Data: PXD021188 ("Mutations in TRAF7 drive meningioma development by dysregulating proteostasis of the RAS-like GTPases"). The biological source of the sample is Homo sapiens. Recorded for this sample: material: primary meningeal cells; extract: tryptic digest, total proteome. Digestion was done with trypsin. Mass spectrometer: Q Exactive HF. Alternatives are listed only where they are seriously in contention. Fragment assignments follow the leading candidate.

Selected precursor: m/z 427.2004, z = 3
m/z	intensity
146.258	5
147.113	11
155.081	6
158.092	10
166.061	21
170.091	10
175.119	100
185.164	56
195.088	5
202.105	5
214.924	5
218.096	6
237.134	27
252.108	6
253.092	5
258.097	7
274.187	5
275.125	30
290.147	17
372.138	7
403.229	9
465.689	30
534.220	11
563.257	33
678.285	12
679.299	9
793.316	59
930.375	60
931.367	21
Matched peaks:
m/z 175.119: y1 +R
m/z 290.147: y2 +D
m/z 403.229: y3 +L
m/z 563.257: y4 +C[+57.0215]
m/z 678.285: y5 +D
m/z 793.316: y6 +D
m/z 930.375: y7 +H
m/z 465.689: y7 2+
m/z 534.220: y8 2+ +H
m/z 158.092: y1-NH3
m/z 185.164: a2
m/z 237.134: internal-VH
m/z 253.092: internal-HD
m/z 275.125: internal-HH
Putative peptide: LVHHDDC[+57.0215]LDR (confidence 99%)
Mods: carbamidomethylation on C7; Molecular formula: C52H82N18O18S; Monoisotopic mass: 1278.5775 Da; Error: +1.4 ppm; Share of listed intensity explained: 78%; Cleavages seen: 8 of 9; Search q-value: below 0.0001; Protein: snRNA-activating protein complex subunit 3 (SNAPC3, Q92966); Organism: Homo sapiens